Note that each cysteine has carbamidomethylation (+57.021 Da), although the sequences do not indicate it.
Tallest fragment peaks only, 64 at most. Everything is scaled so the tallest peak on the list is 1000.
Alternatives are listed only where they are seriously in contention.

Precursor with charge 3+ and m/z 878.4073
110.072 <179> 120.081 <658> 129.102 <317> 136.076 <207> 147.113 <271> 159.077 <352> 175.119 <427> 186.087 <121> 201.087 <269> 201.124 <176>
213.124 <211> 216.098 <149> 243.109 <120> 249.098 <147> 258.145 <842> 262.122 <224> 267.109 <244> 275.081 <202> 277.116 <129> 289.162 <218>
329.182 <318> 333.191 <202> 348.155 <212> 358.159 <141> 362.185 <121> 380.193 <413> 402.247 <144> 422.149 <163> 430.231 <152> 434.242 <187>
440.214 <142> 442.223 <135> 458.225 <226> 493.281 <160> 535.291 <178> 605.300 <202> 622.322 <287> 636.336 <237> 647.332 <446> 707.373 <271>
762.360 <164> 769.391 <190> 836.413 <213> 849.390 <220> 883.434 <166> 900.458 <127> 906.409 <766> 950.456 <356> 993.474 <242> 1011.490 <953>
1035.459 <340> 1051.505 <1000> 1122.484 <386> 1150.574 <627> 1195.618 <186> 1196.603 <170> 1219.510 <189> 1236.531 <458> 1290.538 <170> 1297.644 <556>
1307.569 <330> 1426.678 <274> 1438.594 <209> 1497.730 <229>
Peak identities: 175.119 y1 | 289.162 y2 | 402.247 y3 | 647.332 y5 | 762.360 y6 | 849.390 y7 | 906.409 y8 | 1035.459 y9 | 1122.484 y10 | 1236.531 y11 | 1307.569 y12 | 1438.594 y13 | 267.109 b2 | 380.193 b3 | 493.281 b4 | 622.322 b5 | 769.391 b6 | 883.434 b7 | 442.223 b7²⁺ | 1011.490 b8 | 1195.618 b10 | 1219.510 y11-NH3 | 1290.538 y12-NH3 | 249.098 b2-H2O | 362.185 b3-H2O | 993.474 b8-H2O | 186.087 AN internal | 243.109 NQ internal | 110.072 Imm-H | 120.081 Imm-F
Call: EHLIEFNQLAMANSEGSDNMLNR [confident]
PTMs: none
Residues whose order the peaks leave open: E1-H2, L9-A10, N19-M20

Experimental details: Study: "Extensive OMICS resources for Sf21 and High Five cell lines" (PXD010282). Organisms in this study: Spodoptera frugiperda and Trichoplusia ni. Conditions of this sample: strain: Sf21; material: cells; extract: tryptic peptides, high pH reversed-phase prefractionated; method: MaxQuant Andromeda peak list, HCD FTMS. The proteins underwent trypsin digestion. Fragment peaks have been charge-reduced to 1+ wherever their charge could be determined.